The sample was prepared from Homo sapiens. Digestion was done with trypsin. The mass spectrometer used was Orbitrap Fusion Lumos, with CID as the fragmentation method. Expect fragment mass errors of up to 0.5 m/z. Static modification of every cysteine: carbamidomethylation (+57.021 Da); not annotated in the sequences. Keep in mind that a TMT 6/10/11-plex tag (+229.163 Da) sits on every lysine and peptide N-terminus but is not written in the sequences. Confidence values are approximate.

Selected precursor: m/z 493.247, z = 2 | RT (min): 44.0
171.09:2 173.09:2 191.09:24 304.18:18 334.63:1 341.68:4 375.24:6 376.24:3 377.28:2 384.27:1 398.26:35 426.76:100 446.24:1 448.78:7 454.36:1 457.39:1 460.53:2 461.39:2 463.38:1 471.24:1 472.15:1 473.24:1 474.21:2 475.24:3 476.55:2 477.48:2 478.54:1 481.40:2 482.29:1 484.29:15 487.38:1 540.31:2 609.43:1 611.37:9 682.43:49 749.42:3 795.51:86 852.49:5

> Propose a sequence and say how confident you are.
M[Oxidation]YAALGD (0.99)

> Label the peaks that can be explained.
795.51 b5 | 682.43 b4 | 191.09 y2 | 304.18 y3 | 484.29 precursor-H2O²⁺ | 611.37 b3 | 375.24 y4 | 852.49 b6

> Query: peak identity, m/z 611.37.
mz=611.37; ion=b3; description=the first 3 residues (MYA), charge 1+